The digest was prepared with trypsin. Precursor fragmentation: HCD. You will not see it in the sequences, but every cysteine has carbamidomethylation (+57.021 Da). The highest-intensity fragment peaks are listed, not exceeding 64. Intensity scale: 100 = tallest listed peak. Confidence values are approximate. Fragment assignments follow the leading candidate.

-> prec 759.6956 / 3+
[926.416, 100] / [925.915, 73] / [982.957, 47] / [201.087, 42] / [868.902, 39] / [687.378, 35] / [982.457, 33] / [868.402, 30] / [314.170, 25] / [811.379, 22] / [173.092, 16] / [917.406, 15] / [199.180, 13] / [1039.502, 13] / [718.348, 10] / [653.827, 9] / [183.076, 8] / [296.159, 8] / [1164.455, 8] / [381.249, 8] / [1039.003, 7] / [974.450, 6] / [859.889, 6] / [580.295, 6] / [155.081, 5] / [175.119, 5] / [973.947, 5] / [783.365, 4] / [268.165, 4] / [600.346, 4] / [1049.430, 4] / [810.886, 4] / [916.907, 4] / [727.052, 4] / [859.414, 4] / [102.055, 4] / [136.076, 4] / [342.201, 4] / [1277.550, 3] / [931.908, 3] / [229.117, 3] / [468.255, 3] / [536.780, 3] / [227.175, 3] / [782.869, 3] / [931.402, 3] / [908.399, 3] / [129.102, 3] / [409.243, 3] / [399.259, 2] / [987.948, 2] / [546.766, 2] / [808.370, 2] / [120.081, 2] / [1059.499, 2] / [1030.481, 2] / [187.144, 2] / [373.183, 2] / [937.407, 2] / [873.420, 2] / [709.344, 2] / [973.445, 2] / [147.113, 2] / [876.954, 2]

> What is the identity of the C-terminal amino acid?
Arginine (R)

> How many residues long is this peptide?
Peptide length = 21 residues.

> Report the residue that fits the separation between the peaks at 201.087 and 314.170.
With a residue mass of 113.084, leucine or isoleucine (L/I) matches the gap of 113.083.

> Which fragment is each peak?
a1 at 102.055; F immonium at 120.081; a2 at 173.092; y1 at 175.119; b2-18 at 183.076; internal-LI-28 at 199.180; b2 at 201.087; internal-LI at 227.175; internal-ID at 229.117; b3-18 at 296.159; b3 at 314.170; internal-LID at 342.201; y3-17 at 373.183; b4-18 at 409.243; y10^2 at 536.780; y11^2 at 580.295; y5 at 600.346; y12^2 at 653.827; y6 at 687.378; y13-18^2 at 709.344; y13^2 at 718.348; y14^2 at 782.869; y14^2+i at 783.365; y15^2 at 811.379; y16-17^2 at 859.889; y16^2 at 868.402; y16^2+i at 868.902; y17-18^2 at 916.907; y17-17^2 at 917.406; y17^2 at 925.915; y17^2+i at 926.416; y18-18^2 at 973.445; y18-17^2 at 973.947; y18-17^2+i at 974.450; y18^2 at 982.457; y18^2+i at 982.957; b19^2 at 987.948; y19-17^2 at 1030.481; y19^2 at 1039.003; y19^2+i at 1039.502

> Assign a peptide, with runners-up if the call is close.
1. EALIDNGEEFSGRGN(+0.98)SPISQR | firm, 99%

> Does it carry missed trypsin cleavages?
The sequence shows 1: after R13.

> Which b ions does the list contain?
b2, b3 and b19.